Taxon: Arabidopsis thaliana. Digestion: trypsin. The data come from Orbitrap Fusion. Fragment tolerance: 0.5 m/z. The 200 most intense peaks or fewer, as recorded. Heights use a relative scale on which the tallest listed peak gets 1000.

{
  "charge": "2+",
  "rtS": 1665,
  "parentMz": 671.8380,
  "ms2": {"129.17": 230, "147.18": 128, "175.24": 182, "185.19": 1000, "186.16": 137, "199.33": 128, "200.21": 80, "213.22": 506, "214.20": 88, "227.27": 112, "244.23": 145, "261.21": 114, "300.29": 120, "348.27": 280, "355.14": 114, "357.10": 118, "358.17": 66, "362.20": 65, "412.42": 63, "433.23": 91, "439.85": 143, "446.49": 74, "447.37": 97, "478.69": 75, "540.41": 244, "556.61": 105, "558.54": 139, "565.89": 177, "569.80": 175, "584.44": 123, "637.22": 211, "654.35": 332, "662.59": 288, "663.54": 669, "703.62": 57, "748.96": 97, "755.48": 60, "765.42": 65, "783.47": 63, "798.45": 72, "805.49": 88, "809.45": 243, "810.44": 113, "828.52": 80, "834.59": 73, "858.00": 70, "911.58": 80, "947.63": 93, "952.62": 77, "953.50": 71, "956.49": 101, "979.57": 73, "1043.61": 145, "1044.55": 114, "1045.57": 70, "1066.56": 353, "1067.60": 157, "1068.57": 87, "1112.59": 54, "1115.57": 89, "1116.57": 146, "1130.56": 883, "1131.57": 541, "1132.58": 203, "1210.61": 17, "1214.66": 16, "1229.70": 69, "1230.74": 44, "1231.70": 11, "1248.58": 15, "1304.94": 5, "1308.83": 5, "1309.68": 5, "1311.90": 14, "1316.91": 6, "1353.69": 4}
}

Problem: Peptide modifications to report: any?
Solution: Yes, specifically oxidation on M5.

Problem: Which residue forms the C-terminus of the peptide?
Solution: Lysine, i.e. K.

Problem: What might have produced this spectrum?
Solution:
  IVSSM(+15.99)FNTVSNK [0.99]

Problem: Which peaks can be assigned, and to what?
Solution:
* 129.17 = y_1-H2O
* 147.18 = y_1
* 185.19 = a_2
* 213.22 = b_2
* 244.23 = y_2-NH3
* 261.21 = y_2
* 300.29 = b_3
* 348.27 = y_3
* 447.37 = y_4
* 478.69 = y_8++
* 565.89 = y_10++
* 809.45 = y_7
* 810.44 = y_7 isotope
* 956.49 = y_8
* 1043.61 = y_9
* 1044.55 = y_9 isotope
* 1112.59 = y_10-H2O
* 1130.56 = y_10
* 1131.57 = y_10 isotope
* 1229.70 = y_11
* 1230.74 = y_11 isotope

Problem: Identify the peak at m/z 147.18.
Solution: The ion y_1 accounts for m/z 147.18: the last residue (K), charge 1+.

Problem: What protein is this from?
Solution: UDP-glucose 6-dehydrogenase 3 (UGD3, Q9LF33), residues 314 to 325; the same sequence is also encoded elsewhere (other genes: 2).

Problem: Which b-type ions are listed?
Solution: b2 and b3.

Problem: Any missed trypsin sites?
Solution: Missed sites: 0.